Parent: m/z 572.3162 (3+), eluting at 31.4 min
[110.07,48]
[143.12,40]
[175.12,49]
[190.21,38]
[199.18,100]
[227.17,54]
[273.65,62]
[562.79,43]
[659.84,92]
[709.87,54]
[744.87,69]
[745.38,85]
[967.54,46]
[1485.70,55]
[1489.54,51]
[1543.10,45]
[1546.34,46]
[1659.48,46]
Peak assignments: Imm-H (110.07) | y1 (175.12) | a2 (199.18) | b2 (227.17) | y9²⁺ (562.79) | y11²⁺ (659.84) | y13²⁺ (744.87) | y13²⁺+i (745.38)
Candidate: IIAVGHHEDRLEVAR
Certainty: 90%
Formula: C74H123N25O22
Mass error: -0.4 ppm
Intensity explained: 53%
Precursor neutral mass: 1713.927 Da

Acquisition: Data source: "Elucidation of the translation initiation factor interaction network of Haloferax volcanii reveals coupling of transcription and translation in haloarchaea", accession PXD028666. Species: Haloferax volcanii. The study maps the protein-protein interaction network of archaeal translation initiation factors and RNA polymerase subunits in Haloferax volcanii. N-terminally His6-tagged baits were overproduced in deletion or wild-type strains, affinity isolated under high salt, and co-isolated proteins identified by LC-MS/MS, with DHFR-overproducing and empty-vector strains as negative controls, in three biological replicates. Conditions of this sample: material: cytoplasmic extract, nickel affinity eluate; extract: His6-tag co-affinity isolation, tryptic digest. Cleaved with trypsin. Which instrument and fragmentation? LTQ Orbitrap Velos and HCD.